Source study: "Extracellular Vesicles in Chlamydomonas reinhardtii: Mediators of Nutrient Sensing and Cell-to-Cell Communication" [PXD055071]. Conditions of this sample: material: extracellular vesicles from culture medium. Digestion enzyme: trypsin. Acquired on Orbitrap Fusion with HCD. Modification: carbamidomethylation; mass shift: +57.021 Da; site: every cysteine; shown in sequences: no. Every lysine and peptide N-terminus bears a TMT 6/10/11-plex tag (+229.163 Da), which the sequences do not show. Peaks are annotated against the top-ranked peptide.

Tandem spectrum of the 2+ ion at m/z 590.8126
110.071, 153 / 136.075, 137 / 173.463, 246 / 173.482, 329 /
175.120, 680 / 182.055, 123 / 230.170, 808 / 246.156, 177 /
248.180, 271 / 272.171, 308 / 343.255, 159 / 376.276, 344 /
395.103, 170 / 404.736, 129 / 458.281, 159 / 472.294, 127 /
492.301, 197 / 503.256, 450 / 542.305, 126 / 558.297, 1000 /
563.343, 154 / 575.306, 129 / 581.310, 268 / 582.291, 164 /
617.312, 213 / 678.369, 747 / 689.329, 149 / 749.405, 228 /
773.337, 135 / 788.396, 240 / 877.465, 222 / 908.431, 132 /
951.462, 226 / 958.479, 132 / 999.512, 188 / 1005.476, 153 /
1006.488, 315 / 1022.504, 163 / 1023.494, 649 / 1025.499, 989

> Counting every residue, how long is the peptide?
Peptide length = 8 residues.

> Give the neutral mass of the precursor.
It is 1179.611 Da, since (m/z − 1.00728) × 2 gives that value.

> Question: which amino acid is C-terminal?
Arginine, i.e. R.

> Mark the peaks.
175.120 y1 +R, 503.256 y4 +AQE, 689.329 y6 +AD, 788.396 y7 +V, 492.301 b2 +YV, 563.343 b3 +A, 678.369 b4 +D, 749.405 b5 +A, 877.465 b6 +Q, 1006.488 b7 +E, 582.291 precursor-NH3++, 136.075 Imm-Y, 230.170 cleaved tag

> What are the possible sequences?
YVADAQER 99%

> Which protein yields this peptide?
Uncharacterized protein (CHLRE_08g362650v5, A0A2K3DGM1), residues 174 to 181 (not unique: other genes encoding it, 1).

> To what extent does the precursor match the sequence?
Theoretical m/z = 590.8116, thus error = +1.7 ppm.